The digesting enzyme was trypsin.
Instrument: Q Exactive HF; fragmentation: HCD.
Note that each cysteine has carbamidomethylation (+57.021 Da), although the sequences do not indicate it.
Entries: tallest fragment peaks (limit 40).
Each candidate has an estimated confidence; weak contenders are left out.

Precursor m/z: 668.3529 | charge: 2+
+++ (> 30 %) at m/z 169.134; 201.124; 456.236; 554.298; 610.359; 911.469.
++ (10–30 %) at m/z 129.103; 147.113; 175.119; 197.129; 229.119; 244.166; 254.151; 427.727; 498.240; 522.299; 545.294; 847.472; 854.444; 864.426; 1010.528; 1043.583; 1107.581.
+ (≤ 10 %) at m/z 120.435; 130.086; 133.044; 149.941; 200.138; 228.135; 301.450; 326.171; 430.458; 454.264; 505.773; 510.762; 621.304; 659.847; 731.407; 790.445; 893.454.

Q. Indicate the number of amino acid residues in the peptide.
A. It contains 13 residues.

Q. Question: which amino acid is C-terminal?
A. Lysine, written K.

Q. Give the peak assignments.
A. 147.113 y1+ | 244.166 y2+ | 610.359 y6+ | 854.444 y8+ | 427.727 y8++ | 911.469 y9+ | 456.236 y9++ | 1010.528 y10+ | 505.773 y10++ | 1107.581 y11+ | 554.298 y11++ | 229.119 b2+ | 326.171 b3+ | 129.103 y1-H2O+ | 130.086 y1-NH3+ | 790.445 y8-CH4SO+ | 847.472 y9-CH4SO+ | 893.454 y9-H2O+ | 1043.583 y11-CH4SO+ | 522.299 y11-CH4SO++ | 545.294 y11-H2O++ | 201.124 a2+ | 659.847 p-NH3++ | 169.134 internal-PV-CO | 197.129 internal-PV | 254.151 internal-PVG | 498.240 internal-PVGPM(+15.99)

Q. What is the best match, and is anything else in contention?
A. DIPVGPM(+15.99)PPATPK
P(correct): 0.99

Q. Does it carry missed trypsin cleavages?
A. It has none.